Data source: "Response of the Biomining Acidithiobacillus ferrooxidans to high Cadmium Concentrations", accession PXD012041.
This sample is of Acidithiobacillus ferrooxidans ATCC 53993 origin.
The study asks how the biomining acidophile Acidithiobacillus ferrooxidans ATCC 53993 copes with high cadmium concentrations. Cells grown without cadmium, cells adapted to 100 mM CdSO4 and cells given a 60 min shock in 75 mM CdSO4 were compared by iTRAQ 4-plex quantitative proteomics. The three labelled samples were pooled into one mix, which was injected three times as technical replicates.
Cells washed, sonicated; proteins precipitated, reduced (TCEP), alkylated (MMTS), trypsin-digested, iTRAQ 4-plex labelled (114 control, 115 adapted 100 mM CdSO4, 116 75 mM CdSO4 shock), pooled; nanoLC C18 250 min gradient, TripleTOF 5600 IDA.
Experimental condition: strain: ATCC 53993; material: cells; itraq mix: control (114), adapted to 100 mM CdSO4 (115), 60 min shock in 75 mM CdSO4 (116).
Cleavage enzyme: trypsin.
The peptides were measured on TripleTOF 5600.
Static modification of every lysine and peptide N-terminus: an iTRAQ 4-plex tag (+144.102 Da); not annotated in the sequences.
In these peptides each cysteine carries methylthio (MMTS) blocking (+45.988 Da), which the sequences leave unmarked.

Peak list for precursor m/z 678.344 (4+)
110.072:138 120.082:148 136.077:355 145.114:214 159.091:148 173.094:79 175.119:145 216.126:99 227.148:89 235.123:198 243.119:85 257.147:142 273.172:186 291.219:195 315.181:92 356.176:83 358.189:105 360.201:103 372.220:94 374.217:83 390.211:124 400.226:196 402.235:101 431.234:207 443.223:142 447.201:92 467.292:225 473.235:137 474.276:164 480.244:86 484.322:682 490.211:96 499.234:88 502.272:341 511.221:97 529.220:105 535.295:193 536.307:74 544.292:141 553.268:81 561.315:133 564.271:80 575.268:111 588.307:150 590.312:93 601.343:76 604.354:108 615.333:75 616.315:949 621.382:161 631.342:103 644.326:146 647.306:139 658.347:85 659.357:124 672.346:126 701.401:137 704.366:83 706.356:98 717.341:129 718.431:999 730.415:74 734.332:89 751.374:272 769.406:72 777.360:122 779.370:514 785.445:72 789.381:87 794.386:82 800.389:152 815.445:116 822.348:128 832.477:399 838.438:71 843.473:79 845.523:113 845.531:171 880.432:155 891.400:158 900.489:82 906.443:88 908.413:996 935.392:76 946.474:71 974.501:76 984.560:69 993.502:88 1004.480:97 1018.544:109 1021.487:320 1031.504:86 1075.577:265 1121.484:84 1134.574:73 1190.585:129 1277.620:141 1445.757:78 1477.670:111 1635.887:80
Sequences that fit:
* QTGANYELLVAESDGWNPHPIVR: 99%
Chemical formula: C118[13C]3H184N33[15N]O37
Calculated monoisotopic mass: 2709.3633 Da
Intensity explained: 52%
Bond coverage: 18 of 22
Measured neutral mass: 2709.347 Da
Residues whose order the peaks leave open: V10-E12, P20-V22
Ion assignments:
mz,ion
110.072,imm. H
136.077,imm. Y
159.091,imm. W
175.119,y1
273.172,b1
374.217,b2
431.234,b3
467.292,y4-NH3
474.276,a4
484.322,y4
502.272,b4
604.354,y5-NH3
616.315,b5
621.382,y5
701.401,y6-NH3
718.431,y6
779.370,b6
815.445,y7-NH3
832.477,y7
891.400,b7-NH3
908.413,b7
993.502,a8
1004.480,b8-NH3
1018.544,y8
1021.487,b8
1075.577,y9
1134.574,b9
1190.585,y10
1277.620,y11